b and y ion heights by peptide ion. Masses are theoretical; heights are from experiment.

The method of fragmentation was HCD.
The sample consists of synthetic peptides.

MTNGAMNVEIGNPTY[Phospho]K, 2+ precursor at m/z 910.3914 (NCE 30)
- 147.113 (5) y1
- 233.095 (11) b2
- 390.142 (19) y2
- 404.160 (9) b4
- 475.197 (13) b5
- 491.190 (8) y3
- 588.243 (100) y4
- 702.286 (15) y5
- 720.280 (5) b7
- 759.307 (68) y6
- 819.349 (11) b8
- 872.391 (35) y7
- 1001.434 (32) y8
- 1061.475 (4) b10
- 1100.502 (24) y9
- 1214.545 (28) y10
- 1345.586 (23) y11
- 1473.644 (6) y13

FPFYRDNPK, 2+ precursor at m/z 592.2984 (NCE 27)
- 147.113 (2) y1
- 244.166 (17) y2
- 245.128 (12) b2
- 358.208 (10) y3
- 392.197 (3) b3
- 470.238 (11) y7++
- 473.235 (1) y4
- 518.764 (100) y8++
- 629.337 (2) y5
- 711.361 (1) b5
- 792.400 (8) y6
- 826.388 (12) b6
- 939.468 (23) y7
- 940.431 (25) b7
- 1036.521 (7) y8

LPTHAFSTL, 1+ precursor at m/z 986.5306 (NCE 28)
- 449.251 (48) b4
- 520.288 (89) b5
- 667.356 (100) b6
- 675.346 (53) y6
- 754.388 (58) b7
- 776.394 (35) y7
- 855.436 (34) b8
- 873.446 (51) y8

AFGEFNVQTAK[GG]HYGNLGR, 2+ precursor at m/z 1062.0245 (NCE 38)
- 175.119 (26) y1
- 219.113 (43) b2
- 232.140 (18) y2
- 276.134 (42) b3
- 345.224 (11) y3
- 405.177 (26) b4
- 516.289 (56) y5
- 666.288 (9) b6
- 679.352 (77) y6
- 816.411 (100) y7
- 1058.549 (50) y8
- 1129.586 (57) y9
- 1230.634 (80) y10
- 1358.692 (93) y11
- 1457.761 (27) y12
- 1571.804 (34) y13

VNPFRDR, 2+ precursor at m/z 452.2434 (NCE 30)
- 175.119 (65) y1
- 214.119 (27) b2
- 290.146 (6) y2
- 297.161 (1) y4++
- 345.688 (100) y5++
- 402.709 (52) y6++
- 446.247 (2) y3
- 593.315 (3) y4
- 614.341 (3) b5
- 690.368 (30) y5
- 729.368 (37) b6
- 804.411 (3) y6